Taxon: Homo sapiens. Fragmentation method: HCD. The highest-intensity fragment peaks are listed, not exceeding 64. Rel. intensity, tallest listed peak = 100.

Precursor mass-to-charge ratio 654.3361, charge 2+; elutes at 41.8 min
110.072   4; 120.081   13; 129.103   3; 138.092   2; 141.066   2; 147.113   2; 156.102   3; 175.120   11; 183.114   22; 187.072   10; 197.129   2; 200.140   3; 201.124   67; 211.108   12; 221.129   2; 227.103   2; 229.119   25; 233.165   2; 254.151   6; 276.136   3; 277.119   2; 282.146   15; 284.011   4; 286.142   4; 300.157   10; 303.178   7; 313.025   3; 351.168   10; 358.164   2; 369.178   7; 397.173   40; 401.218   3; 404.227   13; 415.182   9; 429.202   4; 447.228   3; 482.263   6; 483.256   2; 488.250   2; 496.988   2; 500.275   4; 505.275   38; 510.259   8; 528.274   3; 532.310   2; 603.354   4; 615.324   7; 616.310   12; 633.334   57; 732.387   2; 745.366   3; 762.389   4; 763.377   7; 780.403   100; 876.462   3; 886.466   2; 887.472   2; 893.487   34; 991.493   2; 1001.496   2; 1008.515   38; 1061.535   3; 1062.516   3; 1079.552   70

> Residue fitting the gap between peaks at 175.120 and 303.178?
The peaks are 128.058 apart, matching glutamine (Q) with residue mass 128.059.

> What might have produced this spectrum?
EVADLFQTTQR
Certainty: 99%
Alternatives: none found

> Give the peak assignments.
y1 175.120, y2 303.178, y3 404.227, y4 505.275, y5 633.334, y6 780.403, y7 893.487, y8 1008.515, y9 1079.552, b2 229.119, b3 300.157, b4 415.182, b5 528.274, y4-NH3 488.250, y5-H2O 615.324, y5-NH3 616.310, y6-H2O 762.389, y6-NH3 763.377, y7-NH3 876.462, y8-NH3 991.493, y9-H2O 1061.535, y9-NH3 1062.516, b2-H2O 211.108, b3-H2O 282.146, b4-H2O 397.173, b5-H2O 510.259, a2 201.124, a5 500.275, internal AD 187.072, internal FQ 276.136, internal VAD 286.142, internal ADLF 447.228, imm F 120.081

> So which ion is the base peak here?
m/z 780.403 corresponds to y6, i.e. the last 6 residues (FQTTQR), charge 1+.